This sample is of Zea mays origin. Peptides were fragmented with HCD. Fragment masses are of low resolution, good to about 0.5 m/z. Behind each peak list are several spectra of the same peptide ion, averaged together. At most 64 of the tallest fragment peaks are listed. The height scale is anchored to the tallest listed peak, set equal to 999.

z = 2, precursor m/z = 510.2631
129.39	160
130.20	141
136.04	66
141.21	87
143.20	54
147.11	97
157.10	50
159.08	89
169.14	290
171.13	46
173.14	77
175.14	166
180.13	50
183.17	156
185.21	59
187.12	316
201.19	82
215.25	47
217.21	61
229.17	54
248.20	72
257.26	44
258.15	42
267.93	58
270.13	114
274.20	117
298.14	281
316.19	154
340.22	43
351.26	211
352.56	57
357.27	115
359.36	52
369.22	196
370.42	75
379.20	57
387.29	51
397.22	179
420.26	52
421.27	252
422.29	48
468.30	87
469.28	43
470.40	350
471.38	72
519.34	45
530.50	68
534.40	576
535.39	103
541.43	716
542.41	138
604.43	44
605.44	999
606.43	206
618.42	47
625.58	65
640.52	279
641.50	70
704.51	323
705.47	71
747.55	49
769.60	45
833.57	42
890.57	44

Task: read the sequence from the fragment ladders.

From precursor m/z 510.2631 and charge 2+, the neutral mass comes to 1018.512 Da.

y-ion series, C-terminus onward, starting at 19.018 (water plus a proton):
y1 175.14: +156.12 = R
y2 274.20: +99.06 = V
y3 421.27: +147.07 = a mass that would fit F, or M(+15.99)
y4 534.40: +113.13 = L/I
y5 605.44: +71.04 = A
y6 704.51: +99.07 = V
y7 833.57: +129.06 = E
y8 890.57: +57.00 = G
Difference between MH+ and the last y ion: 128.95 = E

b ions read from the N-terminal end; the starting point is a proton (1.007):
b 187.12: +186.11 = tentatively W, or A + D, or E + G, or S + V, order unknown
b 316.19: +129.07 = E

That gives EGEVAL(147.07 Da)VR; these steps do not settle the rest. L = Leu or Ile.

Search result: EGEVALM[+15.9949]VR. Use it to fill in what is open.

Gap 147.07 -> M[+15.9949] (147.035)
The whole peptide comes to 1018.512 Da, against 1018.512 measured.

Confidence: confident, 99%
Marked peaks:
y5: 605.44
y4: 534.40
y6: 704.51
b2: 187.12
b2-H2O: 169.14
b3-H2O: 298.14
y3: 421.27
y5 iso1: 606.43
b4-H2O: 397.22
y1: 175.14
b3: 316.19
y2: 274.20
y4 iso1: 535.39
a2: 159.08
b5-H2O: 468.30
y6 iso1: 705.47
a4: 387.29
y1-H2O: 157.10
y3 iso1: 422.29
y8: 890.57
y2-NH3: 257.26
y7: 833.57